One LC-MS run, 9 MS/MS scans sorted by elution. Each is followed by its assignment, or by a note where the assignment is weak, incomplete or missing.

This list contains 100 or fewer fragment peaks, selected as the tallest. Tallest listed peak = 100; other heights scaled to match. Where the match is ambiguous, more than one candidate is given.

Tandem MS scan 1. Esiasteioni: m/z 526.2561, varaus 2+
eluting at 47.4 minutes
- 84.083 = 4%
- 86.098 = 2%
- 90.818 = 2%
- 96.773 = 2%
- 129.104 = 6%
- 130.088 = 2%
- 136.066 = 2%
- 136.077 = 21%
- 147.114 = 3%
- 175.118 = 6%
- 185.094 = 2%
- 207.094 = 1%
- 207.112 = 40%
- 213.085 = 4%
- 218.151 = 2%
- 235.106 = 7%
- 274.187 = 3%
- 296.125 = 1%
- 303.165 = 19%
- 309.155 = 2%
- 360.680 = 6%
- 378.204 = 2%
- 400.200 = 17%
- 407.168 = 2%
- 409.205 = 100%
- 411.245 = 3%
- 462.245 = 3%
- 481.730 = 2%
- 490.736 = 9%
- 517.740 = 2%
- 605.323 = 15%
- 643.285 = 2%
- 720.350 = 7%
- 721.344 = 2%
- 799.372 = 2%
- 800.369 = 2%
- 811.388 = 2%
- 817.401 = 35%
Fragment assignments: 136.077 -> imm Y | 175.118 -> y1 | 207.112 -> a2 | 213.085 -> PD internal | 235.106 -> b2 | 274.187 -> y2 | 303.165 -> y4²⁺ | 360.680 -> y5²⁺ | 400.200 -> y6-H2O²⁺ | 407.168 -> PDH(cam) internal | 409.205 -> y6²⁺ | 411.245 -> y3 | 481.730 -> y7-H2O²⁺ | 490.736 -> y7²⁺ | 517.740 -> parent-NH3²⁺ | 605.323 -> y4 | 720.350 -> y5 | 800.369 -> y6-NH3 | 817.401 -> y6
Call: AYPDH(cam)HVR (prob. 70%)
Measured neutral mass: 1050.498 Da

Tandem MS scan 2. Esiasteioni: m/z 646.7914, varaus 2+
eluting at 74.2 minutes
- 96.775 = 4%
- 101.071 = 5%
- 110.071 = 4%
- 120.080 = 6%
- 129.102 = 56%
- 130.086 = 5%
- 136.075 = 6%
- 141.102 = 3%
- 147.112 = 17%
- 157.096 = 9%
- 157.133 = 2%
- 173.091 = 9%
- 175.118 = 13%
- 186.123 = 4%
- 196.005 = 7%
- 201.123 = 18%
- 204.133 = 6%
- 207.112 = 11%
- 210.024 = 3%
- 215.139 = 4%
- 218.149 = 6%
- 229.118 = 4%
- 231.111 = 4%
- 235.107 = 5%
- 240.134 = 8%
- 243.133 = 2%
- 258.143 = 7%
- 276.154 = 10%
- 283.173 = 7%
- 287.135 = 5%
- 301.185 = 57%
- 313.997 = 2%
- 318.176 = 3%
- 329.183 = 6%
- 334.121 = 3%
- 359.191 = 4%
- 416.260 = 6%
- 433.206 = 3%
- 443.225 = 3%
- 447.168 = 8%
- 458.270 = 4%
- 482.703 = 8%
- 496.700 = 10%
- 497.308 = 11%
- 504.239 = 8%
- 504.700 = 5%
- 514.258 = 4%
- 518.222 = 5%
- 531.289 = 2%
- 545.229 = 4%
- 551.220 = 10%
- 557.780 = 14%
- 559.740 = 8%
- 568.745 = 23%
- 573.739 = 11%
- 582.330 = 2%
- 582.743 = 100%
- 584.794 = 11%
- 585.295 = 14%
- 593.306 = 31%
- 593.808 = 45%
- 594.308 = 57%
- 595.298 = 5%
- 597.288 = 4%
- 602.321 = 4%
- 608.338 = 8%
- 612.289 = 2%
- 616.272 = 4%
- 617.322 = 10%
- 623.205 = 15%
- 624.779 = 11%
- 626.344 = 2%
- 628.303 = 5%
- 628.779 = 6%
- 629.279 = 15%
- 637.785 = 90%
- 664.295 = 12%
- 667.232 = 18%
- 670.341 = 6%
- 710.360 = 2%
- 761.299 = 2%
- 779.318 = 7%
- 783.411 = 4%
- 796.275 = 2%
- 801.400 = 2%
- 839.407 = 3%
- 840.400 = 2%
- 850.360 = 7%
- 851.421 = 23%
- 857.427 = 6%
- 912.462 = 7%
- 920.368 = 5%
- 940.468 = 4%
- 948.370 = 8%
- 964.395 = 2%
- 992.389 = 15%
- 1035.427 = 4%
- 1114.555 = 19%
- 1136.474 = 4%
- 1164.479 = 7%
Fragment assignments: 101.071 -> imm Q | 129.102 -> a2 | 130.086 -> y1-NH3 | 147.112 -> y1 | 157.096 -> b2 | 186.123 -> y2-H2O | 204.133 -> y2 | 240.134 -> b3-H2O | 258.143 -> b3 | 283.173 -> y3-H2O | 287.135 -> TGQ internal | 301.185 -> y3 | 443.225 -> b5 | 497.308 -> y5 | 514.258 -> b6 | 518.222 -> y10²⁺ | 559.740 -> y11-H2O²⁺ | 568.745 -> y11²⁺ | 629.279 -> b7 | 637.785 -> parent-H2O²⁺ | 664.295 -> y6 | 779.318 -> y7 | 796.275 -> b8 | 850.360 -> y8 | 964.395 -> a10 | 992.389 -> b10 | 1035.427 -> y10 | 1136.474 -> y11
Call: GVTGQADEPVPGK + a calcium ion in place of two protons (+37.947 Da) (site open) (prob. 90%)
Measured neutral mass: 1291.568 Da

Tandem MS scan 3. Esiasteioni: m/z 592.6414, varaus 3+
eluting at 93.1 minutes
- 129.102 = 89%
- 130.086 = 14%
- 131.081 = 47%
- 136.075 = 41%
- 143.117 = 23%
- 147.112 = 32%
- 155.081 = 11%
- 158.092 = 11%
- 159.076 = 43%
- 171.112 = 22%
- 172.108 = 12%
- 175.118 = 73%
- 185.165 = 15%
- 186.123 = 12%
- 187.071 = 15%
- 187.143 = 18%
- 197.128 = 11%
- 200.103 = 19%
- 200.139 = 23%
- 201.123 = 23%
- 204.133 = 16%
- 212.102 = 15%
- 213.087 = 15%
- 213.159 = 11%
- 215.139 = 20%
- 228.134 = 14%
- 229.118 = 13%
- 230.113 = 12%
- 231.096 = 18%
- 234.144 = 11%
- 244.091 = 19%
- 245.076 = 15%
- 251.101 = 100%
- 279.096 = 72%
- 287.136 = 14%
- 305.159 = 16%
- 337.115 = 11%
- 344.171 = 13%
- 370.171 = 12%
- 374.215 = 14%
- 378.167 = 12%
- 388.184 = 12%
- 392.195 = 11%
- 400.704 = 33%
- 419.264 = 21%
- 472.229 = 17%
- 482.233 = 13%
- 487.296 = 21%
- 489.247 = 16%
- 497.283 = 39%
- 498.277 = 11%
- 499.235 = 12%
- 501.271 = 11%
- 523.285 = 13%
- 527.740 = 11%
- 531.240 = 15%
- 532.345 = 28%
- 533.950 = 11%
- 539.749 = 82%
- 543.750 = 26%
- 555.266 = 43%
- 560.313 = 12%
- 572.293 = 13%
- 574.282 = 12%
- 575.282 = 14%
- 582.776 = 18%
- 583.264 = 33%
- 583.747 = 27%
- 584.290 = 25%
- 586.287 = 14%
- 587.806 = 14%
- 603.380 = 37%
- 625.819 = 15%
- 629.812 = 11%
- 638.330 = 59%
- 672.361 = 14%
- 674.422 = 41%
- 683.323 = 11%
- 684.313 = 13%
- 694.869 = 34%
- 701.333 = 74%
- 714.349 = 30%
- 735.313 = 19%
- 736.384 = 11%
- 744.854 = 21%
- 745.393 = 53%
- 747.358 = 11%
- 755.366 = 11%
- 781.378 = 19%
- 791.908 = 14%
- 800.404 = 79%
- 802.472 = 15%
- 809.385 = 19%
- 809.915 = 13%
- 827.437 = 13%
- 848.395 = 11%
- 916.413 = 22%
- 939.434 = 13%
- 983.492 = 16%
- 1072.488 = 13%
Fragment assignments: 129.102 -> y1-H2O | 130.086 -> y1-NH3 | 131.081 -> a2 | 147.112 -> y1 | 159.076 -> b2 | 287.136 -> b3 | 370.171 -> b4-H2O | 388.184 -> b4 | 419.264 -> y3 | 501.271 -> b5 | 523.285 -> y9²⁺ | 532.345 -> y4 | 587.806 -> y10²⁺ | 603.380 -> y5 | 629.812 -> y11-NH3²⁺ | 638.330 -> y11²⁺ | 674.422 -> y6 | 694.869 -> y12²⁺ | 736.384 -> y13-H2O²⁺ | 745.393 -> y13²⁺ | 802.472 -> y7
Call: SAQTLTEDQQAALSK(cam)K (prob. 75%)
Measured neutral mass: 1774.902 Da

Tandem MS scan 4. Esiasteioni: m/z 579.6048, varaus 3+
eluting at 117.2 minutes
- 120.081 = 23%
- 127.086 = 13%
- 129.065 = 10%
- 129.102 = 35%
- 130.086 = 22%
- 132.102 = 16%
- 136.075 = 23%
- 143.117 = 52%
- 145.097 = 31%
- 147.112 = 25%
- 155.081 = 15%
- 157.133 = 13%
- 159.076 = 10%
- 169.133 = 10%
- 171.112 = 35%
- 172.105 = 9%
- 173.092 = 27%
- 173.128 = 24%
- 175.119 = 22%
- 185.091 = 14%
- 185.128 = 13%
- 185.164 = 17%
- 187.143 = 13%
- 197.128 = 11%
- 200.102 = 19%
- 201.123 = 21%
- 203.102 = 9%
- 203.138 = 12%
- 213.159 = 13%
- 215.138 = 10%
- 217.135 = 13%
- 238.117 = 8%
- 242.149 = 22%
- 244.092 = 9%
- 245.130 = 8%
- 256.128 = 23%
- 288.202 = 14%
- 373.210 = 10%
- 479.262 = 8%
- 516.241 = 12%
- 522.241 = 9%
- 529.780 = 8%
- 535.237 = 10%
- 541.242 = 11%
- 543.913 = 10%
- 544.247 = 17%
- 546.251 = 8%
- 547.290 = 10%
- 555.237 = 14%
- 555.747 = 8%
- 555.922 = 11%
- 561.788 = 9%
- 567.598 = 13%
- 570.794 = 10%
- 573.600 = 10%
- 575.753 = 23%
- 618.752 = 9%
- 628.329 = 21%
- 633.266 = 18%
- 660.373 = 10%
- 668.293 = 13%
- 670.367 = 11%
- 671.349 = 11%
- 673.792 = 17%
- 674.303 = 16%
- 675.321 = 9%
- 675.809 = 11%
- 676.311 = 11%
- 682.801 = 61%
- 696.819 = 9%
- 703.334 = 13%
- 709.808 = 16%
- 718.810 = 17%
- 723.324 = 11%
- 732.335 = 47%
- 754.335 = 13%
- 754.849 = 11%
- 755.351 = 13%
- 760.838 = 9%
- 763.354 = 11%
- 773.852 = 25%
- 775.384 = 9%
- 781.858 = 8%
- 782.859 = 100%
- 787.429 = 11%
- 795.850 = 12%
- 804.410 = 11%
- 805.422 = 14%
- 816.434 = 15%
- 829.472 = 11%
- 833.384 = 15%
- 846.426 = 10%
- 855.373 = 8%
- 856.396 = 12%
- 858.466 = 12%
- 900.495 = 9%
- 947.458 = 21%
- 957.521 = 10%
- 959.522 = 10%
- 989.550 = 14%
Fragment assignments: 129.102 -> y1-H2O | 130.086 -> y1-NH3 | 145.097 -> a2 | 147.112 -> y1 | 155.081 -> b2-H2O | 173.092 -> b2 | 256.128 -> b3-H2O | 373.210 -> b4 | 522.241 -> y15³⁺ | 555.922 -> y16³⁺ | 573.600 -> parent-H2O³⁺ | 575.753 -> y11²⁺ | 628.329 -> y6 | 633.266 -> y12²⁺ | 673.792 -> y13-H2O²⁺ | 682.801 -> y13²⁺ | 723.324 -> y14-H2O²⁺ | 732.335 -> y14²⁺ | 773.852 -> y15-H2O²⁺ | 782.859 -> y15²⁺ | 833.384 -> y16²⁺
Call: ATTVVDGLEGQPASPEK + a calcium ion in place of two protons (+37.947 Da) (site open) (prob. 90%)
Measured neutral mass: 1735.793 Da

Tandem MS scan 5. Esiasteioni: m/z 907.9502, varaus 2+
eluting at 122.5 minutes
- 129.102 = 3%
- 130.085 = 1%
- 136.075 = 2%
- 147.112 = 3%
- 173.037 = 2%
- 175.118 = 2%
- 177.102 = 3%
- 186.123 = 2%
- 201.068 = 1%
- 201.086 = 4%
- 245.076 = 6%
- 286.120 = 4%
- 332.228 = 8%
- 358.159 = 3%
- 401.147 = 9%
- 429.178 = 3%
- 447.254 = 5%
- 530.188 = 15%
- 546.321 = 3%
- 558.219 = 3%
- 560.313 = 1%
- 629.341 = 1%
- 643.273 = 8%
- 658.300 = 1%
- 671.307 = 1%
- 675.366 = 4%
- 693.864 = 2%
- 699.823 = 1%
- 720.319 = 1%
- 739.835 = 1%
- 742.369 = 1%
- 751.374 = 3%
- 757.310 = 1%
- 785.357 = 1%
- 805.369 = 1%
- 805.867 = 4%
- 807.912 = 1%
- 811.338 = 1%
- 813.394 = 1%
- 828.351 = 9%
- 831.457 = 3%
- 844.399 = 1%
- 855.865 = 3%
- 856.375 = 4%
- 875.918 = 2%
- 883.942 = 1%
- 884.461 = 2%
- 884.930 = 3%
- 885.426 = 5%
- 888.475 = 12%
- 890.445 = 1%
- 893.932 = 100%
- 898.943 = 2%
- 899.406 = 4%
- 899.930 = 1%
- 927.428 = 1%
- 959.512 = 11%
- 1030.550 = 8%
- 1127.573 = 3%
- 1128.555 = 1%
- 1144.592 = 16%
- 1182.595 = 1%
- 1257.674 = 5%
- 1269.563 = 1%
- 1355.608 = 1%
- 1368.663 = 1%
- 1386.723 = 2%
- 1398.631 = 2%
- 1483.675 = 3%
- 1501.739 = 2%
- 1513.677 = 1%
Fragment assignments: none
Call: unknown
Measured neutral mass: 1813.886 Da

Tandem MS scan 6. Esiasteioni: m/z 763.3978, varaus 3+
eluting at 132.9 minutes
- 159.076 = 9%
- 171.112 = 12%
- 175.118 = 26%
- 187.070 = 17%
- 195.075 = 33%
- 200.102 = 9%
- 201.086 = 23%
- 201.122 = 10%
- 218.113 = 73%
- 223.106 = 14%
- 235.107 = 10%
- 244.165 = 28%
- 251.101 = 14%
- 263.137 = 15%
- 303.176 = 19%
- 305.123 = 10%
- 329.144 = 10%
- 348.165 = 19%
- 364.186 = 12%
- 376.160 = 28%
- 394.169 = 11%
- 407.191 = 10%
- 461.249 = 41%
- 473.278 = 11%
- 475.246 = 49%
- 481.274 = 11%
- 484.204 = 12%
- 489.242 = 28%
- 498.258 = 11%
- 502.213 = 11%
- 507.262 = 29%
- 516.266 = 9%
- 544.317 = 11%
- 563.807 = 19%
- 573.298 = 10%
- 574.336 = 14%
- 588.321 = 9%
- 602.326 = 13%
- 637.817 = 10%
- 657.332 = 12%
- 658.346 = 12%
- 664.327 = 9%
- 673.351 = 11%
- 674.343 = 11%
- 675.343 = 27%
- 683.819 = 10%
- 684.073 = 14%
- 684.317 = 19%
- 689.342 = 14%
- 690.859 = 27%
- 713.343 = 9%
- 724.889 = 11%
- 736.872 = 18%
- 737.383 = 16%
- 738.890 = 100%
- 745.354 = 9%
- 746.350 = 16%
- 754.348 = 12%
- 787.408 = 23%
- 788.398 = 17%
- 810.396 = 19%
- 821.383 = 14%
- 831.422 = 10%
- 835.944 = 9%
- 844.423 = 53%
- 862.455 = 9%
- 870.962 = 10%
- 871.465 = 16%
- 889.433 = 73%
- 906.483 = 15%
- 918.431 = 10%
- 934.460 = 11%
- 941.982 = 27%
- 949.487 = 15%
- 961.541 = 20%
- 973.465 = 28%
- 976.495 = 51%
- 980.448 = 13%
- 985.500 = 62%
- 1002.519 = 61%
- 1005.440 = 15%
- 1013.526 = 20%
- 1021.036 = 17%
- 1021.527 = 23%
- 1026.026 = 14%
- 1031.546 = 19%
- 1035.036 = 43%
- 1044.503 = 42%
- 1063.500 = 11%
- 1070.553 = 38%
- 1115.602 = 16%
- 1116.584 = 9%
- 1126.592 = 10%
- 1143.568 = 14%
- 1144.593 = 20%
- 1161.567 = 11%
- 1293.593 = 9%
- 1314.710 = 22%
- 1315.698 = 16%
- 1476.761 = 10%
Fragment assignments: 175.118 -> y1 | 201.122 -> b2 | 303.176 -> y3 | 473.278 -> y5 | 544.317 -> y6 | 573.298 -> b10²⁺ | 673.351 -> y7 | 787.408 -> y8 | 844.423 -> y9 | 973.465 -> y10 | 1044.503 -> y11 | 1143.568 -> y12 | 1315.698 -> b12
Call: VTINK(cm)DTTTIVAEGNEAAVGAR (prob. 35%)
Measured neutral mass: 2287.172 Da

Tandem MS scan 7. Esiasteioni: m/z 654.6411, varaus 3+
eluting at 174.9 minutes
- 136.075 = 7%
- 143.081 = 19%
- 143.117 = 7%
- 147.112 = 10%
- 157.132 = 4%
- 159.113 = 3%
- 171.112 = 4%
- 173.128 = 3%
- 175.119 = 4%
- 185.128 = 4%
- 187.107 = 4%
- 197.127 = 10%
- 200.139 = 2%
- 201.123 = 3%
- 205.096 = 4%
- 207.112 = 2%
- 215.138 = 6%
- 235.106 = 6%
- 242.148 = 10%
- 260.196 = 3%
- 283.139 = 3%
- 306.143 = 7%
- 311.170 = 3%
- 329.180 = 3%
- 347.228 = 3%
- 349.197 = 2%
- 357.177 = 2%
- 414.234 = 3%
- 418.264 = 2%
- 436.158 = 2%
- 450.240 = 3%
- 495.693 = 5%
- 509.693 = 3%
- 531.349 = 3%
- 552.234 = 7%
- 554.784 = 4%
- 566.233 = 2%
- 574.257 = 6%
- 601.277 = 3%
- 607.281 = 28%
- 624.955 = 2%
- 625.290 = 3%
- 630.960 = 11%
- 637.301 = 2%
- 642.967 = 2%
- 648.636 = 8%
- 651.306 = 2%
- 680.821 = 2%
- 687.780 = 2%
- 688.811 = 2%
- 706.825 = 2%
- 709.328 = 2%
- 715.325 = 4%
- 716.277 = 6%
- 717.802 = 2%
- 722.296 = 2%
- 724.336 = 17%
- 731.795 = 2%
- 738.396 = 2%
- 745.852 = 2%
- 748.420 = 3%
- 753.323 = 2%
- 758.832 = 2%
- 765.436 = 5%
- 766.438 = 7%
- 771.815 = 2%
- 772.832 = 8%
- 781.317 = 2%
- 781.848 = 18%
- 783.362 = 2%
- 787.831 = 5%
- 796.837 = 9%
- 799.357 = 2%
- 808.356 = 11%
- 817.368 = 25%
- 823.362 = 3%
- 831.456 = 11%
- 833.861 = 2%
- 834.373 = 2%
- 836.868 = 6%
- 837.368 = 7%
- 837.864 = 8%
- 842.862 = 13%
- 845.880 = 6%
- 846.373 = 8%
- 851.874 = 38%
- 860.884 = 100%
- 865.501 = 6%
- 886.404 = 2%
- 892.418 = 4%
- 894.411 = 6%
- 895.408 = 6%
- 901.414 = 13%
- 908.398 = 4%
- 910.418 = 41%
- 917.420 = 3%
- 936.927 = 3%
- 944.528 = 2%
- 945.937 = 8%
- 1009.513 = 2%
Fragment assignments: none
Call: no reliable match
Measured neutral mass: 1960.901 Da

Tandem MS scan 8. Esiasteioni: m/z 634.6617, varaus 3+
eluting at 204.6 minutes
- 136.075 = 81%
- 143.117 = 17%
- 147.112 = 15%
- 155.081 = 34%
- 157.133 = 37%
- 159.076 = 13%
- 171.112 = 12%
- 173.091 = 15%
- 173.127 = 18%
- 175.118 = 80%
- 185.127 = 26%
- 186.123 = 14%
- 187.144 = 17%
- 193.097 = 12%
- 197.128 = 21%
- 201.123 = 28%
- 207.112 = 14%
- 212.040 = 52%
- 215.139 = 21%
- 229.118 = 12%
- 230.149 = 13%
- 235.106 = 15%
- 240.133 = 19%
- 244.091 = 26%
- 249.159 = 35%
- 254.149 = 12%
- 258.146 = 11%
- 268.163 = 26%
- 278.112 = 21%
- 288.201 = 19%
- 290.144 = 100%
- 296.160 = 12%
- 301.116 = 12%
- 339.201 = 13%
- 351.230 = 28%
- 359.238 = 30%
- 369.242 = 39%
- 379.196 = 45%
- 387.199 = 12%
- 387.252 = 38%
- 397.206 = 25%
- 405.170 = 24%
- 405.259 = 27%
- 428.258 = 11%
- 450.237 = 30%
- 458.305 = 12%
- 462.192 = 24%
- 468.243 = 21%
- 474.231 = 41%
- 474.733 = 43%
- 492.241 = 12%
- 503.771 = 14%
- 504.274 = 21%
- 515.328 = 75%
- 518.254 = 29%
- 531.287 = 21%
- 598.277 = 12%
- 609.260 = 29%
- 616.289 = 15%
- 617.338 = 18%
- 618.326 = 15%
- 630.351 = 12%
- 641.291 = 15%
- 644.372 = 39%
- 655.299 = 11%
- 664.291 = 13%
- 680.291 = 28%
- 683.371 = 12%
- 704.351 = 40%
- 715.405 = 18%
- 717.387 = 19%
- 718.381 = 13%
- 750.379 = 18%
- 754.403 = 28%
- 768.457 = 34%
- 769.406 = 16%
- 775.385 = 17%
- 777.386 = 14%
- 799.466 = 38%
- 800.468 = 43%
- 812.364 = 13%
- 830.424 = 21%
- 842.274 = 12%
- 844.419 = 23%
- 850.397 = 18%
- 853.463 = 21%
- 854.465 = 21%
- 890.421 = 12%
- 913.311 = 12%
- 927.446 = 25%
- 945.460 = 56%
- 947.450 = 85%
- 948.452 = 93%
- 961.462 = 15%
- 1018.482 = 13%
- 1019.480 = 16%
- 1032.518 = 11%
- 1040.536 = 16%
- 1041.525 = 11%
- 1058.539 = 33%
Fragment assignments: 136.075 -> imm Y | 175.118 -> y1 | 197.128 -> a2 | 207.112 -> b2-H2O | 268.163 -> a3 | 288.201 -> y2 | 296.160 -> b3 | 359.238 -> y3 | 379.196 -> b4-H2O | 397.206 -> b4 | 450.237 -> b5-H2O | 458.305 -> y4 | 468.243 -> b5 | 515.328 -> y5 | 644.372 -> y6 | 715.405 -> y7 | 830.424 -> y8 | 844.419 -> b8 | 927.446 -> y9-H2O | 945.460 -> y9 | 1040.536 -> y10-H2O | 1041.525 -> y10-NH3 | 1058.539 -> y10
Call: E(-h2o)IATAYNVLDDAEGVALR (prob. 80%) / EIAT(-h2o)AYNVLDDAEGVALR (prob. 10%)
Measured neutral mass: 1900.963 Da

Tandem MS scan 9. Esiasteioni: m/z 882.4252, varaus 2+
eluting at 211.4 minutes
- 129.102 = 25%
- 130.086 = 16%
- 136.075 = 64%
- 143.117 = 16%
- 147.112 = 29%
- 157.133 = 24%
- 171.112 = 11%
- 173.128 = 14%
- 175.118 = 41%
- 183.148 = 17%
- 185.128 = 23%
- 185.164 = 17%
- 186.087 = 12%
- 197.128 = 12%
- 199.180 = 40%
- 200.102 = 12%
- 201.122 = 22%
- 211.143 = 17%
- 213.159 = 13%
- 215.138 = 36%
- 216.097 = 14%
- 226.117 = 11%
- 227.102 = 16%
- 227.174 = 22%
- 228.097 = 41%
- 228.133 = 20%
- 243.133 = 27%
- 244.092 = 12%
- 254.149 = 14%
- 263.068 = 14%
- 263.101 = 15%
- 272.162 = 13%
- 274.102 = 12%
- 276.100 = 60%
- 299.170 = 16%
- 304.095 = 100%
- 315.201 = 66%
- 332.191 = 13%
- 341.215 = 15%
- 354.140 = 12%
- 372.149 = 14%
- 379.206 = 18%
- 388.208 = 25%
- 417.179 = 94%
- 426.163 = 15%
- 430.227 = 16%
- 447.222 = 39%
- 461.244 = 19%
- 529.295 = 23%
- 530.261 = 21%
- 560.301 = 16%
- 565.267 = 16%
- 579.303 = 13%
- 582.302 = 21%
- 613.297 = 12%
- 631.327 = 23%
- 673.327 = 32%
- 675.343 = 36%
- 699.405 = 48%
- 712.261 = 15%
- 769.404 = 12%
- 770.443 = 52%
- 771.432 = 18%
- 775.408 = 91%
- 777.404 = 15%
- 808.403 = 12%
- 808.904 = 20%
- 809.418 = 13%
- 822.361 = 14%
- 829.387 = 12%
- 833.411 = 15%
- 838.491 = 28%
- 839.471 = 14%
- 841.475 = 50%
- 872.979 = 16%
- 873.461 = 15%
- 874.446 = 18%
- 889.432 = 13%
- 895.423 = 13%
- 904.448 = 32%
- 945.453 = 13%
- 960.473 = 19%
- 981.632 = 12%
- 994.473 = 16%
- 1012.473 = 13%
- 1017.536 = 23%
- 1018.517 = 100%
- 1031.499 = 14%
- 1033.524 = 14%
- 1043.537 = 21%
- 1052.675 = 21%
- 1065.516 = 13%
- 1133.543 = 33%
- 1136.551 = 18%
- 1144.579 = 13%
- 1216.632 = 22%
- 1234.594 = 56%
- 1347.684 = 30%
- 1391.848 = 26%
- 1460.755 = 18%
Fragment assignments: 129.102 -> y1-H2O | 130.086 -> y1-NH3 | 147.112 -> y1 | 201.122 -> y2-NH3 | 276.100 -> a2 | 304.095 -> b2 | 417.179 -> b3 | 530.261 -> b4 | 613.297 -> b5-H2O | 1018.517 -> y10 | 1133.543 -> y11 | 1234.594 -> y12 | 1347.684 -> y13 | 1460.755 -> y14
Call: (cam)-DMLLTDPAEAADFVAK (prob. 55%) / DM(cam)LLTDPAEAADFVAK (prob. 10%) / D(cam)MLLTDPAEAADFVAK (prob. 10%)
Measured neutral mass: 1762.836 Da

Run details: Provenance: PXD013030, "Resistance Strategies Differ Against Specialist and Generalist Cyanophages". Experimental condition: organism: Synechococcus; treatment: cyanophage infection. The protease here was trypsin. Fragment spectra were generated by HCD and measured on Q Exactive.